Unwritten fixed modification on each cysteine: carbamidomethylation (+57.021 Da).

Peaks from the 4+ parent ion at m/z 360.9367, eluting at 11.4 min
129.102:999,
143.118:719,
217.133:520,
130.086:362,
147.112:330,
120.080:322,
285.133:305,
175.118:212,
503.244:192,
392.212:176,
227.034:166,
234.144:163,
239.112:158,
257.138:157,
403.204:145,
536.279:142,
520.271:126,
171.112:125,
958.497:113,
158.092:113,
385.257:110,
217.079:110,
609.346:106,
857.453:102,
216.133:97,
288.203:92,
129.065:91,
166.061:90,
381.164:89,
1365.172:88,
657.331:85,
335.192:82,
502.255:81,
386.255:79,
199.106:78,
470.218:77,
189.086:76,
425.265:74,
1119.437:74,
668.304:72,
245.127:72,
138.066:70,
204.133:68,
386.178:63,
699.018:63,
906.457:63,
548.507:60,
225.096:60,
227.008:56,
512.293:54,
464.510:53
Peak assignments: y1+ 147.112 | y2+ 234.144 | y3+ 335.192 | y4+ 392.212 | y5+ 520.271 | y6+ 657.331 | y8+ 857.453 | y9+ 958.497 | b2+ 199.106 | b11+++ 403.204 | y1-H2O+ 129.102 | y1-NH3+ 130.086 | y2-H2O+ 216.133 | y5-H2O+ 502.255 | y5-NH3+ 503.244 | a2+ 171.112 | imm(F) 120.080
Candidate: TPFHTSLHQGTSK
Estimated probability: 99%
Not ruled out: -
Molecular formula: C63H97N19O20 | Precursor mass error: +1.4 ppm | Explained intensity: 45% | Protein match: Dematin (DMTN, Q08495) | Location: 274-286 | Neutral mass: 1439.718 Da

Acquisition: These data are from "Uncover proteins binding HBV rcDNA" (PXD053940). Sampled organism(s): Homo sapiens. Peptides were produced with trypsin as the protease. Fragmentation by HCD; spectra measured on Orbitrap Exploris 480.